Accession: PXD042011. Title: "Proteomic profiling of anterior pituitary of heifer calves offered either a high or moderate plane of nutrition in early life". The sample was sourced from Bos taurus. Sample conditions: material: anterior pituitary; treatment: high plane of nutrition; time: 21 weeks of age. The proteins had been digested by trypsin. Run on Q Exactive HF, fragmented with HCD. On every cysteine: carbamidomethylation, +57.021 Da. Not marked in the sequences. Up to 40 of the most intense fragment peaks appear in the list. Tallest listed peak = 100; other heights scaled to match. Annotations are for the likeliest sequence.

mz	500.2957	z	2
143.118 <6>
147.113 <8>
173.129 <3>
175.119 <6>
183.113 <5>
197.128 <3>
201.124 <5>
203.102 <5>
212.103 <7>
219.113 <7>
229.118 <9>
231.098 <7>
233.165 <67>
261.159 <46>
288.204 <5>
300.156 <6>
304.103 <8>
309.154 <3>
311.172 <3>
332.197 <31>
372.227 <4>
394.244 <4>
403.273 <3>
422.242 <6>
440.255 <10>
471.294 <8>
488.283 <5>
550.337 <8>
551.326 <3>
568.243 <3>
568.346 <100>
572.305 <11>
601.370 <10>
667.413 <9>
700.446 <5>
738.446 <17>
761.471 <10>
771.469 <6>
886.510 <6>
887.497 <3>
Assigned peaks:
  175.12 y1
  201.12 a2
  229.12 b2
  288.20 y2
  300.16 b3
  488.28 y4
  601.37 y5
  700.45 y6
  771.47 y7
  886.51 y8
Best match: LDAVLAELR (very likely, 90%)
Modified residues: none; Calculated mass: 998.5760 Da; Precursor error: +0.8 ppm; Backbone bonds with an ion: 7 of 8; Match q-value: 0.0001; Protein match: Hexosyltransferase (B3GALT6, F1MVH6); Position in protein: 163-171; Species: Bos taurus
Probable co-eluting peptide: LFAVPPNLK (2+), giving y1 147.11, b2 261.16, b3 332.20, y4 471.29, y5 568.35, y6 667.41